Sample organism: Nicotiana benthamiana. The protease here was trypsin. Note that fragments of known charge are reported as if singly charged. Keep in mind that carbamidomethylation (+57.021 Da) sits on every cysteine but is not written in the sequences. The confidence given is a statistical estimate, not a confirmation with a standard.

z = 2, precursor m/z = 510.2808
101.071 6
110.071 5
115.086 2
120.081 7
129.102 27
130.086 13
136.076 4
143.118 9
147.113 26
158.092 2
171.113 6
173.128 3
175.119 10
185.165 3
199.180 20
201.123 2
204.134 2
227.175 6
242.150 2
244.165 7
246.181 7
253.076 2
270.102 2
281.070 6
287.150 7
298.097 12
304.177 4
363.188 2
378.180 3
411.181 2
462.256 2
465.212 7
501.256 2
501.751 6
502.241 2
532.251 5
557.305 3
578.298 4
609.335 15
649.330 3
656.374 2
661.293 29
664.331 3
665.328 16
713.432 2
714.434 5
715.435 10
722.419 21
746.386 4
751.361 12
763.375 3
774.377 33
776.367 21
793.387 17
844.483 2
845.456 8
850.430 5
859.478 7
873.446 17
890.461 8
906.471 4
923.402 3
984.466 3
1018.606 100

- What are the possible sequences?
  #1 LLQSLSCAK (0.99)

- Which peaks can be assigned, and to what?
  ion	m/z
Q immonium	101.071
y1-H2O	129.102
y1-NH3	130.086
y1	147.113
a2	199.180
y2-NH3	201.123
b2	227.175
y3	378.180
y4	465.212
y5	578.298
y6	665.328
y7-NH3	776.367
y7	793.387
a8	845.456
b8	873.446
y8	906.471

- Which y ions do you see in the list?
  y1, y3, y4, y5, y6, y7 and y8.